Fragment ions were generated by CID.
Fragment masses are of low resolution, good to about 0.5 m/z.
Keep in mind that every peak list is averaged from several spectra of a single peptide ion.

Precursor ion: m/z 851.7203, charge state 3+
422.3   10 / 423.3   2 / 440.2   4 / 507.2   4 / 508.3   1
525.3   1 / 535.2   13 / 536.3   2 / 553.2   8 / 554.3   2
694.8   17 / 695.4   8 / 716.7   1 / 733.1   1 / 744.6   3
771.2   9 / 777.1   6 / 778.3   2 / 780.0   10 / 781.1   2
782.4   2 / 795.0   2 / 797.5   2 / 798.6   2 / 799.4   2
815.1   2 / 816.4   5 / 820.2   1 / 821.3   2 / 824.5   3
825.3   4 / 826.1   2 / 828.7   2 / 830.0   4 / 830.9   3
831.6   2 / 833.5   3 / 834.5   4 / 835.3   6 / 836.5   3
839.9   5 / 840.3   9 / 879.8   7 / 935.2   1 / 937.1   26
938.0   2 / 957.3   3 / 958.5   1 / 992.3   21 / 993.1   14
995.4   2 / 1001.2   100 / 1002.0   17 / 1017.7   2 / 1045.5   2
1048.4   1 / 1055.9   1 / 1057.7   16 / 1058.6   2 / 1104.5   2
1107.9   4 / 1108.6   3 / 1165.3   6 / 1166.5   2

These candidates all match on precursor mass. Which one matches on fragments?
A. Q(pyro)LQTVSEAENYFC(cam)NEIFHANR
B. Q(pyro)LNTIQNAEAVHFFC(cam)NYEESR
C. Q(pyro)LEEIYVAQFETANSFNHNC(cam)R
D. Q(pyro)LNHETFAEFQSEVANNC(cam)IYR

Candidate B: Q(pyro)LNTIQNAEAVHFFC(cam)NYEESR. A count of matched b and y ions gives 5 for A, 18 for B, 3 for C and 4 for D.

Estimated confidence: 0.99
Ion assignments: y16^2 = 1001.2 | y15^2 = 937.1 | y16-NH3^2 or y16-H2O^2 = 992.3 | y10^2 = 694.8 | y17^2 = 1057.7 | b5-H2O = 535.2 | y12^2 = 780.0 | b4-H2O = 422.3 | b5 = 553.2 | y14^2 = 879.8 | b4 = 440.2 | y18^2 = 1107.9 | y7 = 957.3 | b5-H2O iso1 = 536.3 | b5 iso1 = 554.3 | b4-H2O iso1 = 423.3